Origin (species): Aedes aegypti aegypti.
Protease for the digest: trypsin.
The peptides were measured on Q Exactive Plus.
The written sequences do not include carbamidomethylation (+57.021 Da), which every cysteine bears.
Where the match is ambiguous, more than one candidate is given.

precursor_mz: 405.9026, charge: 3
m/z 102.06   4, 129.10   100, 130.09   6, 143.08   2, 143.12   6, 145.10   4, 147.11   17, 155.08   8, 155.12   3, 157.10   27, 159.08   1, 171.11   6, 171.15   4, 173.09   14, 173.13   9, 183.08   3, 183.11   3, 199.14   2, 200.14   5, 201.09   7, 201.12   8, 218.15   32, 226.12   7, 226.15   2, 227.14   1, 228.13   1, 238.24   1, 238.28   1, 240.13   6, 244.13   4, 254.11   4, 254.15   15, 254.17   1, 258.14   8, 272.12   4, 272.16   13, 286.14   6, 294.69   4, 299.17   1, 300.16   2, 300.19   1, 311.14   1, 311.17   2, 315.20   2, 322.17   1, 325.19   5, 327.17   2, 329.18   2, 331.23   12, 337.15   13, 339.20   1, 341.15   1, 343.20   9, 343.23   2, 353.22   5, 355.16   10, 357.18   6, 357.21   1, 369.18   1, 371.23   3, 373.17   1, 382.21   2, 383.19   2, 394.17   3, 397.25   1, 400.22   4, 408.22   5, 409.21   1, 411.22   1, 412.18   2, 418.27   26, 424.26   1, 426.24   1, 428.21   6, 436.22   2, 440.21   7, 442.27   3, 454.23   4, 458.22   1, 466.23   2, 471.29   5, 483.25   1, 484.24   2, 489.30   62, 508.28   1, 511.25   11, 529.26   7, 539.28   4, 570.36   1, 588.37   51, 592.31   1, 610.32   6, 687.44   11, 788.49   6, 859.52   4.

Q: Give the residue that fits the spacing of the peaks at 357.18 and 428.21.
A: Spacing 71.03 -> alanine (A), residue mass 71.04.

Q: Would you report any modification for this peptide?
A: No modifications to list.

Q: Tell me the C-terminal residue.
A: K, lysine.

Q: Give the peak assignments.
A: y1 147.11 | y2 218.15 | y3 331.23 | y4 418.27 | y5 489.30 | y6 588.37 | y6^2+ 294.69 | y7 687.44 | y8 788.49 | y9 859.52 | b2 157.10 | b3 286.14 | b4 357.18 | b5 428.21 | b6 529.26 | y1-NH3 130.09 | y2-H2O 200.14 | y2-NH3 201.12 | y5-H2O 471.29 | y6-H2O 570.36 | b6-H2O 511.25 | b7-H2O 610.32 | a2 129.10 | a3 258.14 | a4 329.18 | a5 400.22 | int. AA 143.08 | int. VA-CO 143.12 | int. AT-CO 145.10 | int. AT-H2O 155.08 | int. AS 159.08 | int. VA 171.11 | int. VV-CO 171.15 | int. AT 173.09 | int. EA-H2O 183.08 | int. VV 199.14 | int. EA 201.09 | int. AAT-H2O 226.12 | int. AAT 244.13 | int. EAA-H2O 254.11 | int. ATV-H2O 254.15 | int. EAA 272.12 | int. ATV 272.16 | int. VEA 300.16 | int. TVV 300.19 | int. AATV 343.20 | int. VVAS 357.21 | int. ATVV 371.23 | int. EAAT 373.17 | immonium E 102.06

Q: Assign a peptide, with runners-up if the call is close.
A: GVEAATVVASLAK
Match confidence: very high

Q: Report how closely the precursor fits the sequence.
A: The calculated m/z comes out at 405.9030, for an error of -0.9 ppm.

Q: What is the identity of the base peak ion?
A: m/z 129.10 is a2: the first 2 residues (GV), charge 1+, minus CO.

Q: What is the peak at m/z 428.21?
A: The ion b5 gives the peak at m/z 428.21; it corresponds to the first 5 residues (GVEAA), charge 1+.

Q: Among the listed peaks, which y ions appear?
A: y1, y2, y3, y4, y5, y6, y7, y8 and y9.